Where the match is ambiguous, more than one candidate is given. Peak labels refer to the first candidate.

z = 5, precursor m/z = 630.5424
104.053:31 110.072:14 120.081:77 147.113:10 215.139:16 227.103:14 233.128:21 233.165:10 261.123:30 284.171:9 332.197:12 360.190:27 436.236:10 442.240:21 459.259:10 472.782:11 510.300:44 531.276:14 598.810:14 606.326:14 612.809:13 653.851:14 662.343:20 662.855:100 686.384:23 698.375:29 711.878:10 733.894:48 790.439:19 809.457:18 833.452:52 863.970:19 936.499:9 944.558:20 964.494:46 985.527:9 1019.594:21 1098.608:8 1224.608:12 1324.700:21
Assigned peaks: 662.855 -> y11²⁺, 120.081 -> imm. F, 833.452 -> b7, 733.894 -> y13²⁺, 964.494 -> b8, 104.053 -> imm. M, 261.123 -> int PY, 698.375 -> y12²⁺, 360.190 -> int PYV, 686.384 -> b6, 442.240 -> y11³⁺, 233.128 -> int PY-CO, 1324.700 -> y11, 662.343 -> b11²⁺, 790.439 -> y14²⁺, 863.970 -> y15²⁺, 215.139 -> int TL, 531.276 -> b9²⁺, 227.103 -> int PE, 653.851 -> y11-H2O²⁺, 606.326 -> int PYVVF, 110.072 -> imm. H, 612.809 -> b10²⁺, 332.197 -> int FIA, 1224.608 -> b10, 459.259 -> int PYVV, 147.113 -> y1, 711.878 -> b12²⁺, 985.527 -> y8, 284.171 -> y2, 936.499 -> a8, 1098.608 -> y9
Sequences that fit:
#1 VLRTSEFMPYVVFIAAPELETLRAMHK: 99%
PTMs: none
Molecular formula: C145H230N36O38S2
Calculated mass: 3147.6613 Da
Intensity explained: 84%
Bond coverage: 15 of 26
From protein: Protein PALS2 (Pals2, Q9JLB0)
Location: 456-482
Species: Mus musculus
Observed mass: 3147.676 Da
Residues whose order the peaks leave open: V1-E6, P17-E18, E20-M25

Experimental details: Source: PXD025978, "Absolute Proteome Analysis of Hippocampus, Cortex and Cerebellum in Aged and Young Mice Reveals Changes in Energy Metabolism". The origin of the sample is Mus musculus. Conditions of this sample: strain: C57BL/10J; extract: SDS lysate, MED FASP LysC and trypsin digest. Digestion: trypsin. Spectra were recorded on Q Exactive HF using HCD fragmentation.